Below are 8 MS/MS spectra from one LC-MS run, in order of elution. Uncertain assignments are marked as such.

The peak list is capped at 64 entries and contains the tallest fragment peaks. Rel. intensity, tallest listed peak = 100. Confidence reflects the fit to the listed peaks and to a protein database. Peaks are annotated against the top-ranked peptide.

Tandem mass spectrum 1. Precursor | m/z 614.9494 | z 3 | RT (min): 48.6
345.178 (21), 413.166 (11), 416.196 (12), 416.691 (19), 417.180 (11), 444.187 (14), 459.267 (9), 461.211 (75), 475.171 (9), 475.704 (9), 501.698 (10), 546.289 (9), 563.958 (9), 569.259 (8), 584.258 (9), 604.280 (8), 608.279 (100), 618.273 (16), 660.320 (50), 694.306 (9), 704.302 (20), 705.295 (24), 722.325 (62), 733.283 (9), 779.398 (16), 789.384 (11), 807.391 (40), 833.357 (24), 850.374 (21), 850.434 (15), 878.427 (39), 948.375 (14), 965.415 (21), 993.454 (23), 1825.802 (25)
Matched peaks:
- y(4), 461.211
- y(5), 608.279
- y(6), 722.325
- y(7), 850.374
- y(8), 965.415
- b(6), 660.320
- b(7), 807.391
- b(8), 878.427
- b(9), 993.454
- b(11)++, 618.273
- y(4)-NH3, 444.187
- y(6)-NH3, 705.295
- y(7)-NH3, 833.357
- y(7)-NH3++, 417.180
- y(8)-NH3, 948.375
- b(7)-H2O, 789.384
- a(7), 779.398
- a(8), 850.434
Proposed peptides: {"TKLDSDFADQNFNGN(deam)R": "uncertain", "TKLDSDFADQNFN(deam)GNR": "uncertain"}

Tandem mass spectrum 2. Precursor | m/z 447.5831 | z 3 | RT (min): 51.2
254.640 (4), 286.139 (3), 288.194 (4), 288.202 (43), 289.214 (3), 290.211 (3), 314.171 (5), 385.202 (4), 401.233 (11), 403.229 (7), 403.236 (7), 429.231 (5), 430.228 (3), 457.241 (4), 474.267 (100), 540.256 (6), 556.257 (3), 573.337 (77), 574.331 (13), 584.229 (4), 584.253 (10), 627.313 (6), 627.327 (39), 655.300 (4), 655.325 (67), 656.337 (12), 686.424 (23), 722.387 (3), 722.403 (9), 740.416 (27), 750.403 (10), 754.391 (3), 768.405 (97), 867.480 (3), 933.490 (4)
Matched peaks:
- y(2), 288.202
- y(3), 403.229
- y(4), 474.267
- y(5), 573.337
- y(6), 686.424
- b(6), 655.325
- b(7), 768.405
- b(8), 867.480
- y(4)-NH3, 457.241
- b(7)-H2O, 750.403
- a(6), 627.327
- internal-VAD, 286.139
Proposed peptides: {"RNEVS(-h2o)SLVADLR": "outside chance", "RNEVSS(-h2o)LVADLR": "outside chance", "RNE(-h2o)VSSLVADLR": "outside chance"}

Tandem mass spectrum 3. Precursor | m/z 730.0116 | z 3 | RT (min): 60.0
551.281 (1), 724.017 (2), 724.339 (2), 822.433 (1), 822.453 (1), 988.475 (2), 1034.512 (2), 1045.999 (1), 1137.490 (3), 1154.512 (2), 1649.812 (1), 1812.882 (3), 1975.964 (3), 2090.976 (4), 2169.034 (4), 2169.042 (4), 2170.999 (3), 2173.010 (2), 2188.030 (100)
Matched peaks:
- y(5), 551.281
- y(8), 822.433
- y(10), 1034.512
- y(15), 1649.812
- y(16), 1812.882
- y(17), 1975.964
- y(17)++, 988.475
- y(18), 2090.976
- y(18)++, 1045.999
- b(9), 1154.512
- b(9)-NH3, 1137.490
- p-H2O+++, 724.017
- p-NH3+++, 724.339
- p, 2188.030
Proposed peptides: {"PDYYEKPFNPDGITPGSYK": "probable"}
Calculated monoisotopic mass: 2187.0161 Da | Mass error: -1.4 ppm | Order taken from the database: E5-N9, P10-D11, G12-T14, P15-K19

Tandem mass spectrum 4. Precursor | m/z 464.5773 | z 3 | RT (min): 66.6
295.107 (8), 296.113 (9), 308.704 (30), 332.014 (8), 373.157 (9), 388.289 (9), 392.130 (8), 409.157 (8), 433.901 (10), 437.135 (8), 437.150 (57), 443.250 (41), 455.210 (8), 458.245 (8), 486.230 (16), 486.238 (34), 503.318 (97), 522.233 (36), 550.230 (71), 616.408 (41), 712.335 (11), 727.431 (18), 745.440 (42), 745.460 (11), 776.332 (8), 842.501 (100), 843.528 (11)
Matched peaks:
- y(3), 388.289
- y(4), 503.318
- y(5), 616.408
- y(5)++, 308.704
- y(6), 745.440
- y(7), 842.501
- b(3), 437.150
- b(4), 550.230
- b(6), 776.332
- y(6)-H2O, 727.431
- a(2), 295.107
- a(3), 409.157
- internal-PELD, 455.210
Proposed peptides: {"(fo)-MYNIPELDIKK": "probable"}
Calculated monoisotopic mass: 1390.7166 Da | Mass error: -4.7 ppm | Order taken from the database: M1-N3, I9-K11

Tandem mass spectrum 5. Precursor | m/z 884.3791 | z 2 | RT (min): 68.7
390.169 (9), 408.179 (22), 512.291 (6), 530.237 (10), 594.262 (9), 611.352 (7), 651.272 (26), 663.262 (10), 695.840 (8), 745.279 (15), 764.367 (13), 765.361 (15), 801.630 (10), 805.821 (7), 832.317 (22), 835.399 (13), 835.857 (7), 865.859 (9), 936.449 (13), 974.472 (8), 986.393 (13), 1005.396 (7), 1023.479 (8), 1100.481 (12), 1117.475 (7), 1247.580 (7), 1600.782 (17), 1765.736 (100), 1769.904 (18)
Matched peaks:
- y(4), 408.179
- y(5), 594.262
- y(6), 651.272
- y(7), 764.367
- y(8), 835.399
- y(9), 936.449
- y(10), 1023.479
- b(7), 745.279
- b(8), 832.317
- b(11), 1117.475
- y(4)-H2O, 390.169
- b(10)-H2O, 986.393
- b(11)-NH3, 1100.481
Proposed peptides: {"SADPQDMSTALGWSTSN": "probable"}
Calculated monoisotopic mass: 1766.7417 Da | Mass error: +1.1 ppm | Order taken from the database: S1-M7, S14-N17

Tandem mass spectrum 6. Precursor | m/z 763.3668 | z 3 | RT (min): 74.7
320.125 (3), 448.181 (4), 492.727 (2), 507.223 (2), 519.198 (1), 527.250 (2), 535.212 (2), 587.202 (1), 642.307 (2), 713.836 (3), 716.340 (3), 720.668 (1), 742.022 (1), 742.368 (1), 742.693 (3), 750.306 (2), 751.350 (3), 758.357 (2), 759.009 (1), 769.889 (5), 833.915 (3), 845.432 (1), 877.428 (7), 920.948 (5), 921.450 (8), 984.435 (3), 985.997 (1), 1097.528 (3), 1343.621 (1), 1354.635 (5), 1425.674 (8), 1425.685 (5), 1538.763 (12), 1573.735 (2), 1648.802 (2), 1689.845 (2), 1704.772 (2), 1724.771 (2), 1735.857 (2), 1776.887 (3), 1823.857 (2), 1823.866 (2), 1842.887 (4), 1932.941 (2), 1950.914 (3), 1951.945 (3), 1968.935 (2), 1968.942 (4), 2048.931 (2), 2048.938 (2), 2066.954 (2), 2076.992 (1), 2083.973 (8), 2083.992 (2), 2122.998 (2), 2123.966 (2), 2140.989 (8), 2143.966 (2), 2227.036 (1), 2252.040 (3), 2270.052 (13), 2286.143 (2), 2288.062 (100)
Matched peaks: none made
Proposed peptides: unassigned

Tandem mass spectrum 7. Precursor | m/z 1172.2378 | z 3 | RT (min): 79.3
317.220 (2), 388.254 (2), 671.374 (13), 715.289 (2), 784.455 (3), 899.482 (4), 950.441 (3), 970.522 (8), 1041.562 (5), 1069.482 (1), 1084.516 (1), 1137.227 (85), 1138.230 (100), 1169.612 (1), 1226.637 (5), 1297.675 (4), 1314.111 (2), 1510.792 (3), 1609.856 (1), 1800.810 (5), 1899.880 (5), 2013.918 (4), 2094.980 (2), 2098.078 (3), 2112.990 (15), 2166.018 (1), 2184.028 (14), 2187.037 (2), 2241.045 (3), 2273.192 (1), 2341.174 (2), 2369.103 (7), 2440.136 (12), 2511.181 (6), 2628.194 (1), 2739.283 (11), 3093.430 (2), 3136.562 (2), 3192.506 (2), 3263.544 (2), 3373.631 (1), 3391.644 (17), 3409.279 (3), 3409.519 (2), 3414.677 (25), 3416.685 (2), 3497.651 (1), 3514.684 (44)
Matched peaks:
- y(3), 317.220
- y(4), 388.254
- y(7), 671.374
- y(8), 784.455
- y(9), 899.482
- y(10), 970.522
- y(11), 1041.562
- y(12), 1169.612
- y(13), 1226.637
- y(14), 1297.675
- y(16), 1510.792
- y(17), 1609.856
- y(22), 2098.078
- y(24), 2341.174
- p, 3514.684
Proposed peptides: {"SADPQDM(cam)STALGWSTSNVVNVAGQAADLPDAAVAK": "outside chance", "(cam)-SADPQDMSTALGWSTSNVVNVAGQAADLPDAAVAK": "outside chance", "SADPQD(cam)MSTALGWSTSNVVNVAGQAADLPDAAVAK": "outside chance", "SAD(cam)PQDMSTALGWSTSNVVNVAGQAADLPDAAVAK": "outside chance"}

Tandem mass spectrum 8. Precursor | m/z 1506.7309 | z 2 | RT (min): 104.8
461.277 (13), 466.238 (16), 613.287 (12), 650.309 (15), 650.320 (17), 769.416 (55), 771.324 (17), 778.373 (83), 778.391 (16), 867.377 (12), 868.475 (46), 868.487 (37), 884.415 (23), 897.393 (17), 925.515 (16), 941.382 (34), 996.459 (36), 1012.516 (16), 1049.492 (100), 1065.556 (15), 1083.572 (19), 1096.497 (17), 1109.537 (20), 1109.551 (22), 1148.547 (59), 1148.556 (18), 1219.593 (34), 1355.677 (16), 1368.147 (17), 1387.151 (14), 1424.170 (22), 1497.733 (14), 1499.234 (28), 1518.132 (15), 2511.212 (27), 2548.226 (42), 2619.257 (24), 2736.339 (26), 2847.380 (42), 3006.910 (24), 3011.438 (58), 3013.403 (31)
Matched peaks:
- y(6), 650.309
- y(7), 778.373
- y(10), 1049.492
- y(11), 1148.556
- y(12), 1219.593
- b(8), 769.416
- b(9), 868.475
- b(10), 925.515
- b(11), 1012.516
- b(12), 1083.572
- b(26), 2548.226
- b(27), 2619.257
- b(29), 2847.380
- b(12)-H2O, 1065.556
- p-H2O++, 1497.733
Proposed peptides: {"GLALAEDVVGSAGDLFDYAVN(deam)GVQNAADLF": "probable"}
Calculated monoisotopic mass: 3011.4400 Da | Mass error: +2.4 ppm | Order taken from the database: G1-V8, G13-Y18, N21-V23, N25-A26, D28-L29

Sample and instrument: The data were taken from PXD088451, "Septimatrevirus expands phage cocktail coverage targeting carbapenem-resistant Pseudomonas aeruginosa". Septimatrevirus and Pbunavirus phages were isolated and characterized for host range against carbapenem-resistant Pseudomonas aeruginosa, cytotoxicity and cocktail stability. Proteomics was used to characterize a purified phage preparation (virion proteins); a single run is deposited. enzyme=trypsin. Measurements were performed with timsTOF HT as the instrument.